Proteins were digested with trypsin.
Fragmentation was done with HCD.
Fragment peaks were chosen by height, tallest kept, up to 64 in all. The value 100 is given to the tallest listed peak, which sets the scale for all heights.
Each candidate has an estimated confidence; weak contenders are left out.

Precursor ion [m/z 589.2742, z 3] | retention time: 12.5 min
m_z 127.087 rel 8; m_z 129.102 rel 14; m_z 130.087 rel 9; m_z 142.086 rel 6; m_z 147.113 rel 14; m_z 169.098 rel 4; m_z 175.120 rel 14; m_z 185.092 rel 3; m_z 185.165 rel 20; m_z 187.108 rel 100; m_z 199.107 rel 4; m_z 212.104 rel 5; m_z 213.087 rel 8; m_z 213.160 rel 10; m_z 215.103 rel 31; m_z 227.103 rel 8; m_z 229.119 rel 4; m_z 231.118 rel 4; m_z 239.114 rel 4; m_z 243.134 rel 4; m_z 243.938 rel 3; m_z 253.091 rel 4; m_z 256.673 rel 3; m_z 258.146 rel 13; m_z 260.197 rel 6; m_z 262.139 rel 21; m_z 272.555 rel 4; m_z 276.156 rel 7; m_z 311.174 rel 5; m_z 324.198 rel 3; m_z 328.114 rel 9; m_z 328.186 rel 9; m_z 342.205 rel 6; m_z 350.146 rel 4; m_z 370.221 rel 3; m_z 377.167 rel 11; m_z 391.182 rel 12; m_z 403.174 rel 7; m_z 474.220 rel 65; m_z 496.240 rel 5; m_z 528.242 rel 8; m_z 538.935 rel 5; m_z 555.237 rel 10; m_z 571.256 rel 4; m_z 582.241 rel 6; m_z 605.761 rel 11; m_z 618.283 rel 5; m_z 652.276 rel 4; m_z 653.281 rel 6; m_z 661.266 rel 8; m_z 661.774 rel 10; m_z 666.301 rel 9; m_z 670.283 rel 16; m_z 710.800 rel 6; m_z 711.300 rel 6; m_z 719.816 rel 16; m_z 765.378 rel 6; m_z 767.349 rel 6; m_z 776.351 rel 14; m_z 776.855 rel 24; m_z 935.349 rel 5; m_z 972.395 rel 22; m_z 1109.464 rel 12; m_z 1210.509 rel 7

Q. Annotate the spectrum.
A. 147.113 y1 +K, 276.156 y2 +E, 391.182 y3 +D, 528.242 y4 +H, 972.395 y8, 1109.464 y9 +H, 555.237 y9++, 1210.509 y10 +T, 605.761 y10++, 670.283 y11++ +E, 719.816 y12++ +V, 776.351 y13++ +L, 215.103 b2 +DV, 328.186 b3 +L, 129.102 y1-H2O, 130.087 y1-NH3, 258.146 y2-H2O, 377.167 y6-H2O++, 661.266 y11-H2O++, 661.774 y11-NH3++, 710.800 y12-H2O++, 711.300 y12-NH3++, 767.349 y13-H2O++, 187.108 a2, 185.165 int(VL-CO), 213.160 int(VL), 229.119 int(VE), 239.114 int(TH), 253.091 int(HD), 342.205 int(LVE), 776.855 y13++ 13C

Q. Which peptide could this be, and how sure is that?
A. DVLVETHSNNEHDEK, 99%

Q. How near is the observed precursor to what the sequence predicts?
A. Error +5.3 ppm vs. calculated m/z 589.2711.

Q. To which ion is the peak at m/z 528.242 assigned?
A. The annotation at m/z 528.242 is y4, which stands for the last 4 residues (HDEK), charge 1+.